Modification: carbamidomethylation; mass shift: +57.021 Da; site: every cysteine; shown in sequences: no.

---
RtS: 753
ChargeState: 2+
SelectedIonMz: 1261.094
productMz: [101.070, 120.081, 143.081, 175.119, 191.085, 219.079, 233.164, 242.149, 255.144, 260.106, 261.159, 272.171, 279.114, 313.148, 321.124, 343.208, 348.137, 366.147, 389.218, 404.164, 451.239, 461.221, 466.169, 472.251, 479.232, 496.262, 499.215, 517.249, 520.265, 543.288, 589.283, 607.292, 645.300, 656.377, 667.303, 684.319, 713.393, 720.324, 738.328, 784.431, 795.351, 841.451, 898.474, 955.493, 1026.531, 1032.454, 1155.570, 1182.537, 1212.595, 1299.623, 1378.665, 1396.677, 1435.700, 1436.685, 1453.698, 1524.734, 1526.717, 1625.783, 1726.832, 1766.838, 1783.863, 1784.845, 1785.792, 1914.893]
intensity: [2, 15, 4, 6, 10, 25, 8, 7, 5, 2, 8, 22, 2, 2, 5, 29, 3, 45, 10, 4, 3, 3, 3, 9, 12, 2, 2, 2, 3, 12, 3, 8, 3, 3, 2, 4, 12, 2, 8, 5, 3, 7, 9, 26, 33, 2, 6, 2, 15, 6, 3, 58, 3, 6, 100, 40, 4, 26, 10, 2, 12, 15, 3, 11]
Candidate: SMFLQMGTTAGPSGEAGGGAGLAEAPR
Estimated probability: 99%
PTMs: none
Elemental formula: C105H169N31O37S2
Theoretical neutral mass: 2520.1737 Da
Explained intensity: 92%
Cleavages seen: 25 of 26
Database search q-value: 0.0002
Neutral mass: 2520.173 Da
Identified fragments: immonium Q at 101.070, immonium F at 120.081, y1 at 175.119, a2 at 191.085, b2 at 219.079, FL-CO internal at 233.164, LQ internal at 242.149, y2-NH3 at 255.144, QM internal at 260.106, FL internal at 261.159, y2 at 272.171, MF internal at 279.114, AGPS internal at 313.148, y3 at 343.208, b3-H2O at 348.137, b3 at 366.147, FLQ internal at 389.218, a4 at 451.239, b4-H2O at 461.221, y4 at 472.251, b4 at 479.232, PSGEAG internal at 499.215, y5 at 543.288, b5-H2O at 589.283, b5 at 607.292, y6 at 656.377, y7 at 713.393, b6-H2O at 720.324, b6 at 738.328, y8 at 784.431, b7 at 795.351, y9 at 841.451, y10 at 898.474, y11 at 955.493, y12 at 1026.531, y13 at 1155.570, y14 at 1212.595, y15 at 1299.623, y16-H2O at 1378.665, y16 at 1396.677, y17-H2O at 1435.700, y17-NH3 at 1436.685, y17 at 1453.698, y18 at 1524.734, y19 at 1625.783, y20 at 1726.832, y21-NH3 at 1766.838, y21 at 1783.863, y22 at 1914.893

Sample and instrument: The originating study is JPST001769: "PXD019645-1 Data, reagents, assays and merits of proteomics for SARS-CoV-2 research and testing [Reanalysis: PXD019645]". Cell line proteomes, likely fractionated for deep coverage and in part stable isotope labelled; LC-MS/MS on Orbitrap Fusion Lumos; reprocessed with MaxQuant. Digestion enzyme: trypsin. Data were collected on Orbitrap Fusion Lumos.